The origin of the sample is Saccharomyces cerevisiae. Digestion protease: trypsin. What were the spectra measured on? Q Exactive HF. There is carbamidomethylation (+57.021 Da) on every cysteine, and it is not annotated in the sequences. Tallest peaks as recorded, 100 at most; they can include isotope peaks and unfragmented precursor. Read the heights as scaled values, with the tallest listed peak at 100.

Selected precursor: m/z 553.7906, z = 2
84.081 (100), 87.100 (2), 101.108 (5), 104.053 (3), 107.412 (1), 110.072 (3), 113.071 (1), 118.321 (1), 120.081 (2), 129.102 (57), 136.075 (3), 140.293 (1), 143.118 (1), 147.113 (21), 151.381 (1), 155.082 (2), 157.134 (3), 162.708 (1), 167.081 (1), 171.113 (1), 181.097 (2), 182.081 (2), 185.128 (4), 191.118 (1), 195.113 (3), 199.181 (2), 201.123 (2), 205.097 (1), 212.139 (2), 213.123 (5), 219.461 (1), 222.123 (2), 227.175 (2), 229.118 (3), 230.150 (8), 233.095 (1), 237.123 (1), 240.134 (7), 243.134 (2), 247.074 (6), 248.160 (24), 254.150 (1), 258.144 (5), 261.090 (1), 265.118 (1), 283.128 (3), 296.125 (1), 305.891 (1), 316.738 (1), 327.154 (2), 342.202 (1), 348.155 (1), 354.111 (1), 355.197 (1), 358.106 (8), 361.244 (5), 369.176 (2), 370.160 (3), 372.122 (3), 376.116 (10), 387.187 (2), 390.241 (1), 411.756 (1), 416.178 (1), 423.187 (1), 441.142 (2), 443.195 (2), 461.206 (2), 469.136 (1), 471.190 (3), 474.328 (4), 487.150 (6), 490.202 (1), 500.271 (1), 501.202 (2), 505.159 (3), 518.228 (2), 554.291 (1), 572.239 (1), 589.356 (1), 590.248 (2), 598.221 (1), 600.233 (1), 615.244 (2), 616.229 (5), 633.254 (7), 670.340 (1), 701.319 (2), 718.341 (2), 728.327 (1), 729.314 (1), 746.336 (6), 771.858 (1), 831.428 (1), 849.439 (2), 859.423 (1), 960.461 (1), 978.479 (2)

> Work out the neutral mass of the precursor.
Evaluating 2 × (m/z − 1.00728) gives 1105.567 Da.

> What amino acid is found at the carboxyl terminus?
K = lysine.

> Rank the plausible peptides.
KEEMDLITK
Probability correct: 99%

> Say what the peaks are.
y1 (147.113) | y2 (248.160) | y3 (361.244) | y4 (474.328) | y5 (589.356) | y7 (849.439) | y8 (978.479) | b2 (258.144) | b3 (387.187) | b4 (518.228) | b5 (633.254) | b6 (746.336) | b7 (859.423) | b8 (960.461) | y1-H2O (129.102) | y7-H2O (831.428) | b2-H2O (240.134) | b3-H2O (369.176) | b3-NH3 (370.160) | b4-NH3 (501.202) | b5-H2O (615.244) | b5-NH3 (616.229) | b6-H2O (728.327) | b6-NH3 (729.314) | a1 (101.108) | a2 (230.150) | a6 (718.341) | internal DLI (342.202) | internal EMD-H2O (358.106) | internal EMD (376.116) | internal EEMD (505.159) | K-NH3 immonium (84.081) | M immonium (104.053)

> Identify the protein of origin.
Obg-like ATPase 1 (OLA1, P38219), residues 184 to 192.

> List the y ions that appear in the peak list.
y1, y2, y3, y4, y5, y7 and y8.